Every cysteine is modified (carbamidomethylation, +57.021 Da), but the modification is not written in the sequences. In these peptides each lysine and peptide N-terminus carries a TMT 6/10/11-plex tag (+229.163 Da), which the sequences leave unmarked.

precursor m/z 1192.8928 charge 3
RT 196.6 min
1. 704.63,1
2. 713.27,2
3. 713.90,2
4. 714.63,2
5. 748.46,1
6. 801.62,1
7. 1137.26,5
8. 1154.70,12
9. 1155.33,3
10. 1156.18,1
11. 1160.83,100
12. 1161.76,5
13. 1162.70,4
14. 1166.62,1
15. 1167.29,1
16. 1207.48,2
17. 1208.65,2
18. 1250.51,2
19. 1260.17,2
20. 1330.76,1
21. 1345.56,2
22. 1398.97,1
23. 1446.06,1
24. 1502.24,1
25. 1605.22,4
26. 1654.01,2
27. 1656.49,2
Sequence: STEESLSEDAFTESELS[+79.9663]PIREELLSSEPR
Probability correct: 30%
Could also be: STEESLSEDAFTES[+79.9663]ELSPIREELLSSEPR, probability 10%; STEESLSEDAFT[+79.9663]ESELSPIREELLSSEPR, probability 5%
Observed mass: 3575.657 Da
Assigned peaks, taking the likeliest candidate: 1207.48 [b9]

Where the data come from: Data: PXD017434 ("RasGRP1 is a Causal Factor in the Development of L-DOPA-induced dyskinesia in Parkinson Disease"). The sample material stems from Mus musculus. Sample details: material: striatum; treatment: L-DOPA; extract: phosphopeptide enrichment (Fe-NTA). Proteins were proteolysed with trypsin. Instrument = Orbitrap Fusion; fragmentation = CID. Low-resolution MS/MS; allow 0.5 m/z on fragment masses.